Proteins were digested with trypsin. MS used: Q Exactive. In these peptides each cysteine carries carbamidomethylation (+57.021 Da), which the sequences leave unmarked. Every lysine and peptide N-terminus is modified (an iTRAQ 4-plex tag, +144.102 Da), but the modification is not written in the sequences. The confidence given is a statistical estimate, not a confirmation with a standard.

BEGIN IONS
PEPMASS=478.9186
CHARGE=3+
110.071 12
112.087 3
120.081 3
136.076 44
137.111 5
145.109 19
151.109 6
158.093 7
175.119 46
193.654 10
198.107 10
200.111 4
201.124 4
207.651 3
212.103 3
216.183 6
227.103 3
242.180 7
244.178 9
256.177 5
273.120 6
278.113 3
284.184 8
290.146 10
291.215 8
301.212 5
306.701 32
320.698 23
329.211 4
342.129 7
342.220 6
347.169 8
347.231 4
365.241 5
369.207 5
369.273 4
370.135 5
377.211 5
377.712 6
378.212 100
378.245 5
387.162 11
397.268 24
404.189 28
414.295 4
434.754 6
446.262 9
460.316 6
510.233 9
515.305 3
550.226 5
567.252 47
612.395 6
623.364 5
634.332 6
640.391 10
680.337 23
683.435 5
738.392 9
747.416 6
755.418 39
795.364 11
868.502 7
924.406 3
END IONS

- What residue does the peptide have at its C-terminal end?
  R = arginine.

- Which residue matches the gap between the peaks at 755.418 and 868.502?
  Gap of 113.084 observed, consistent with residue mass 113.084 for leucine or isoleucine (L/I).

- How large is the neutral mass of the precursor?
  First m/z − 1.00728, then × 3: 1433.734 Da.

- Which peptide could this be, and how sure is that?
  {"RLPEDLYNDR": "99%"}

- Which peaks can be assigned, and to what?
  378.212 b5 2+, 567.252 y4, 175.119 y1, 136.076 immonium Y, 755.418 b5, 404.189 y3, 397.268 b2-NH3, 320.698 b4 2+, 680.337 y5, 145.109 intact tag, 795.364 y6, 387.162 y3-NH3, 290.146 y2, 640.391 b4, 738.392 b5-NH3, 868.502 b6, 342.129 internal PED, 158.093 y1-NH3, 273.120 y2-NH3, 434.754 b6 2+, 151.109 b1 2+, 612.395 a4, 550.226 y4-NH3, 301.212 b1, 256.177 b3 2+, 623.364 b4-NH3, 369.207 b5-H2O 2+, 414.295 b2, 278.113 internal YN, 112.087 immonium R-NH3, 207.651 b2 2+, 227.103 internal PE, 924.406 y7

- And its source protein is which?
  Cytochrome b-c1 complex subunit 7 (Uqcrb, Q9D855), residues 50 to 59.

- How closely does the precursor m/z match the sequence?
  A theoretical m/z of 478.9201 puts the error at -3.1 ppm.